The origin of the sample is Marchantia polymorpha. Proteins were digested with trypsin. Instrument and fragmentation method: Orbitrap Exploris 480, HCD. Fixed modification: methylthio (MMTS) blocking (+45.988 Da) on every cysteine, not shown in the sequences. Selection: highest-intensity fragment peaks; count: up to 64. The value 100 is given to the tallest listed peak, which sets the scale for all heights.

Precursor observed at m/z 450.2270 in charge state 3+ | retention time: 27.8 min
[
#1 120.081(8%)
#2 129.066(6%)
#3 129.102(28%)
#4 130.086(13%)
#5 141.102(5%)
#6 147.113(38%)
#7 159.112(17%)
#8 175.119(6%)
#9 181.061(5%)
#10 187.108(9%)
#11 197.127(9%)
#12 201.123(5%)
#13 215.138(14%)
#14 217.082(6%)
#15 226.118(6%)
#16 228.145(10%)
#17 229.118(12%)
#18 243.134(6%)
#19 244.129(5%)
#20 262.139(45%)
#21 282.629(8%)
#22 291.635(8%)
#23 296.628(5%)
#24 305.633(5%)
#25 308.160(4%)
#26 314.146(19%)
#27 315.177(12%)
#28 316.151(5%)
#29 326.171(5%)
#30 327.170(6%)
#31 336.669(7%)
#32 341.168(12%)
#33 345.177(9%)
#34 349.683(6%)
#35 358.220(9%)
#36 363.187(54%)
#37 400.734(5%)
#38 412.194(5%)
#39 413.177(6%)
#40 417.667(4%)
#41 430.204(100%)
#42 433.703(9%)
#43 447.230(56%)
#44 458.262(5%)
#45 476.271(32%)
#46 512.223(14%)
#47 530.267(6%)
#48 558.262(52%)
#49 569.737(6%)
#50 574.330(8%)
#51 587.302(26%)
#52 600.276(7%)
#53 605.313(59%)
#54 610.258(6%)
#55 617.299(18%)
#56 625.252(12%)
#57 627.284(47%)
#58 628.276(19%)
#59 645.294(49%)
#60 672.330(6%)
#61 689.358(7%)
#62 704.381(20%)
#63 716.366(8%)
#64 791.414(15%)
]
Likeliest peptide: RASDQSVELTDK [confident, 99%]
Modifications: none
Monoisotopic mass: 1347.6630 Da
Matched intensity: 73%
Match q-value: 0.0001
Organism: Marchantia polymorpha
Neutral mass: 1347.659 Da
Order not fixed by the main ion series: R1-A2
Peaks accounted for:
* 430.204 = b4
* 605.313 = y5
* 363.187 = y3
* 558.262 = b5
* 645.294 = b6
* 627.284 = b6-H2O
* 262.139 = y2
* 147.113 = y1
* 476.271 = y4
* 129.102 = y1-H2O
* 587.302 = y5-H2O
* 704.381 = y6
* 314.146 = b6-H2O^2+
* 617.299 = a6
* 159.112 = internal-SV-CO
* 791.414 = y7
* 215.138 = internal-LT
* 130.086 = y1-NH3
* 229.118 = internal-VE
* 315.177 = b3
* 228.145 = b2
* 197.127 = internal-LT-H2O
* 345.177 = y3-H2O
* 187.108 = internal-SV
* 243.134 = internal-EL
* 217.082 = internal-TD
* 413.177 = b4-NH3
* 530.267 = a5
* 412.194 = b4-H2O
* 244.129 = y2-H2O
* 201.123 = internal-VE-CO
* 458.262 = y4-H2O
* 316.151 = internal-SVE